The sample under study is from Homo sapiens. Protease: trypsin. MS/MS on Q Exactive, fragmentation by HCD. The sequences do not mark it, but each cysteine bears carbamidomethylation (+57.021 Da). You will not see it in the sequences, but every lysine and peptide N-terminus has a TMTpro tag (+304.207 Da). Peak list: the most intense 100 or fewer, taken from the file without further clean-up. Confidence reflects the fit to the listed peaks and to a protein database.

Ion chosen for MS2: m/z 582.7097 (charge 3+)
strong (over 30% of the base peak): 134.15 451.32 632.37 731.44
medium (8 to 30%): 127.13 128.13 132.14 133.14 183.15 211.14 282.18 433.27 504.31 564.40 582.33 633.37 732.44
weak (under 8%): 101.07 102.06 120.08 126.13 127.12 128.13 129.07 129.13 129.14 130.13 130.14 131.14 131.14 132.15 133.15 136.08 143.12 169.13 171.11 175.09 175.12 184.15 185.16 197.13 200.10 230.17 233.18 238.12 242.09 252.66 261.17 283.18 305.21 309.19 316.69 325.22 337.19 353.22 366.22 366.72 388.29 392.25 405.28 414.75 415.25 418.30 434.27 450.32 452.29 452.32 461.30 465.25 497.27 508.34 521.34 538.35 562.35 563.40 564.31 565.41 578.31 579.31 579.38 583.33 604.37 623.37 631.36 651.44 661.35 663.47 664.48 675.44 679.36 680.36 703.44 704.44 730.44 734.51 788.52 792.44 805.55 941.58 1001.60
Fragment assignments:
m/z 101.07: imm(Q)
m/z 126.13: reporter ion
m/z 127.12: reporter ion
m/z 127.13: reporter ion
m/z 128.13: reporter ion
m/z 128.13: reporter ion
m/z 129.13: reporter ion
m/z 129.14: reporter ion
m/z 130.13: reporter ion
m/z 130.14: reporter ion
m/z 131.14: reporter ion
m/z 131.14: reporter ion
m/z 132.14: reporter ion
m/z 132.15: reporter ion
m/z 133.14: reporter ion
m/z 133.15: reporter ion
m/z 134.15: reporter ion
m/z 143.12: AV-CO internal
m/z 169.13: VP-CO internal
m/z 171.11: AV internal
m/z 183.15: PL-CO internal
m/z 184.15: PL-CO internal isotope
m/z 197.13: VP internal
m/z 200.10: AQ internal
m/z 211.14: PL internal
m/z 282.18: PLA internal
m/z 283.18: PLA internal isotope
m/z 305.21: cleaved tag
m/z 353.22: PLAA internal
m/z 405.28: a1
m/z 433.27: b1
m/z 434.27: b1 isotope
m/z 451.32: y1
m/z 452.29: PLAAV internal
m/z 452.32: y1 isotope
m/z 504.31: b2
m/z 508.34: y7++
m/z 564.40: y2
m/z 565.41: y2 isotope
m/z 604.37: a3
m/z 632.37: b3
m/z 633.37: b3 isotope
m/z 663.47: y3
m/z 664.48: y3 isotope
m/z 703.44: a4
m/z 704.44: a4 isotope
m/z 731.44: b4
m/z 732.44: b4 isotope
m/z 734.51: y4
m/z 788.52: y5-NH3
m/z 805.55: y5
m/z 941.58: b6
Rank 1: QAQVPLAAVIK (0.99)
Chemical formula: C68[13C]14H142N16[15N]4O20 | Share of listed intensity explained: 80% | Cleavages seen: 9 of 10 | From protein: Protein transport protein Sec24C (SEC24C, P53992) | Residues: 390-400 | Taxon: Homo sapiens | Observed mass: 1745.107 Da | Order not fixed by the main ion series: P5-L6